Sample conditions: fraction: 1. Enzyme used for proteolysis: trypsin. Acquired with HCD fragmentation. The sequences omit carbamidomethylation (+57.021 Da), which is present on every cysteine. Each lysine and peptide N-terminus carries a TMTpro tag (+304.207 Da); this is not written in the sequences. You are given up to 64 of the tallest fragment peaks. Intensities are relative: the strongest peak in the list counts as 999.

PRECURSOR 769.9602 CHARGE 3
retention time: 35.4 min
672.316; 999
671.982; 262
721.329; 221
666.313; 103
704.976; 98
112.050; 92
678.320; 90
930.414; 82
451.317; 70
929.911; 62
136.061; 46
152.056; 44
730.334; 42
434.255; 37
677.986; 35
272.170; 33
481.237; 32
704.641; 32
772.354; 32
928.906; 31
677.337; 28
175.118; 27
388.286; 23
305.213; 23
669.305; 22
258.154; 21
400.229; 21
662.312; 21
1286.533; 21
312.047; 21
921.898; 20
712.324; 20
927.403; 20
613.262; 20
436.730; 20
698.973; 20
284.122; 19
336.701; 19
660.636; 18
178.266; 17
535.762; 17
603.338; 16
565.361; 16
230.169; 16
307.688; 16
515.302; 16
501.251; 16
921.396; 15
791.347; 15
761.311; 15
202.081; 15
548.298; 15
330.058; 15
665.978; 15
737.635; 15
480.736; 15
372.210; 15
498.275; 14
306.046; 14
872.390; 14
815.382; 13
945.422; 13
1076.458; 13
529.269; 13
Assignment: ENES(ph)S(ph)ES(ph)EEEVSRPR
Certainty: fairly high
Modifications: phosphorylation on S4, phosphorylation on S5 and phosphorylation on S7; Chemical formula: C76[13C]7H138N23[15N]2O45P3; Mass error: -3.4 ppm; Explained intensity: 9%; Residues whose order the peaks leave open: S4-S7, S12-R13
Peak annotations:
672.316; 999 <unknown>
671.982; 262 <unknown>
721.329; 221 <unknown>
666.313; 103 <unknown>
704.976; 98 <unknown>
112.050; 92 <unknown>
678.320; 90 <unknown>
930.414; 82 <unknown>
451.317; 70 <unknown>
929.911; 62 <unknown>
136.061; 46 <unknown>
152.056; 44 <unknown>
730.334; 42 <unknown>
434.255; 37 <b(1)>
677.986; 35 <unknown>
272.170; 33 <y(2)>
481.237; 32 <unknown>
704.641; 32 <unknown>
772.354; 32 <unknown>
928.906; 31 <unknown>
677.337; 28 <b(3)>
175.118; 27 <y(1)>
388.286; 23 <unknown>
305.213; 23 <intact tag>
669.305; 22 <unknown>
258.154; 21 <y(4)++>
400.229; 21 <unknown>
662.312; 21 <unknown>
1286.533; 21 <unknown>
312.047; 21 <unknown>
921.898; 20 <unknown>
712.324; 20 <unknown>
927.403; 20 <unknown>
613.262; 20 <unknown>
436.730; 20 <y(7)++>
698.973; 20 <unknown>
284.122; 19 <unknown>
336.701; 19 <unknown>
660.636; 18 <unknown>
178.266; 17 <unknown>
535.762; 17 <y(9)-H3PO4++>
603.338; 16 <unknown>
565.361; 16 <unknown>
230.169; 16 <unknown>
307.688; 16 <y(5)++>
515.302; 16 <y(4)>
501.251; 16 <y(8)++>
921.396; 15 <unknown>
791.347; 15 <unknown>
761.311; 15 <unknown>
202.081; 15 <unknown>
548.298; 15 <b(2)>
330.058; 15 <unknown>
665.978; 15 <unknown>
737.635; 15 <unknown>
480.736; 15 <unknown>
372.210; 15 <y(6)++>
498.275; 14 <y(4)-NH3>
306.046; 14 <unknown>
872.390; 14 <unknown>
815.382; 13 <unknown>
945.422; 13 <unknown>
1076.458; 13 <unknown>
529.269; 13 <unknown>